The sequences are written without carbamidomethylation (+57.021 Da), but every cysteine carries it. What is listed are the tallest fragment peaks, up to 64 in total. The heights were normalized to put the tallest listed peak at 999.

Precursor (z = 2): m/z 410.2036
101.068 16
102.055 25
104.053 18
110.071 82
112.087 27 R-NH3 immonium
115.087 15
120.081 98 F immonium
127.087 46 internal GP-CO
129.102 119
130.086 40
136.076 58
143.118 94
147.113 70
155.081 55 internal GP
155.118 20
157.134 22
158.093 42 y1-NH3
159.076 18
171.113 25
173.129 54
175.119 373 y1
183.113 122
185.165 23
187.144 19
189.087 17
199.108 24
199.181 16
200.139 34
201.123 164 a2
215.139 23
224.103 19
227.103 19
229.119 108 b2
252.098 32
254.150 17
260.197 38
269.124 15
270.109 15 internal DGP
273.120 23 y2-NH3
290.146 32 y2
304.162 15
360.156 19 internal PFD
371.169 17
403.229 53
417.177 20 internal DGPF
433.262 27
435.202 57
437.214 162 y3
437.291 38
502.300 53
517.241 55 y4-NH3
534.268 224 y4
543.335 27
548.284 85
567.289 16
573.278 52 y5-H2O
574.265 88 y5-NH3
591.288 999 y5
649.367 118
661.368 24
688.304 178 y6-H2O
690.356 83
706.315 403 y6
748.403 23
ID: LDGPFDR
Est. probability: 99%
Chemical formula: C36H54N10O12
Precursor mass error: +0.5 ppm
Intensity explained: 65%

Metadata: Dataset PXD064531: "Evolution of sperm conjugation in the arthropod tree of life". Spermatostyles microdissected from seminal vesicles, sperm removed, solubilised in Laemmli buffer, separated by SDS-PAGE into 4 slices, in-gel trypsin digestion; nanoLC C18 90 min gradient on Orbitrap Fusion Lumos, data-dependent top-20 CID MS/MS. The sample: organism: Cuerna striata; material: spermatostyles (pooled from several males); extract: SDS-PAGE gel slice, in-gel tryptic digest; fraction: gel slice 2. Digestion enzyme: trypsin. Recorded on Orbitrap Fusion Lumos.